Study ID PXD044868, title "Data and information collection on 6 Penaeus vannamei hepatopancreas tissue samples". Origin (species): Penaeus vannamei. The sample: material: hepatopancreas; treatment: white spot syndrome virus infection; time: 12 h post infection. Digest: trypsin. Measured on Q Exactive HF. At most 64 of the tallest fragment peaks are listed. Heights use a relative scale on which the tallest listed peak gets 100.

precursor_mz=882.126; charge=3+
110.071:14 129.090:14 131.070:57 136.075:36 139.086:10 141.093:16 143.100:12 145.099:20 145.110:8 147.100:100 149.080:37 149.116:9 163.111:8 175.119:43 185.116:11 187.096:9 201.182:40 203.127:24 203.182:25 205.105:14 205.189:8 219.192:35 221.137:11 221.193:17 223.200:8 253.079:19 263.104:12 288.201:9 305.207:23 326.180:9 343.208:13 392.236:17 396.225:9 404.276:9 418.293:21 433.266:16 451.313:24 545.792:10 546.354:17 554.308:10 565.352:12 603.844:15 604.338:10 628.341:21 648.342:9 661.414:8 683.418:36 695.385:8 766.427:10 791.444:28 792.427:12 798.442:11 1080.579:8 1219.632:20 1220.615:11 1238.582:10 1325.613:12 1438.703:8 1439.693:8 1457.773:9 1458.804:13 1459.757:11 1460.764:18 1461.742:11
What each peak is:
m/z 136.075: Imm-Y
m/z 175.119: y1
m/z 545.792: b7-NH3++
m/z 554.308: b7++
m/z 603.844: b8++
m/z 628.341: y6
m/z 661.414: b3
m/z 695.385: b10-NH3++
m/z 1238.582: y12
m/z 1325.613: y13
m/z 1438.703: y14
Match: (itraq8)-KDLFANNVLSGGTTMYPGIADR
Posterior probability: 0.55
Other possibilities: -
Neutral mass: 2643.356 Da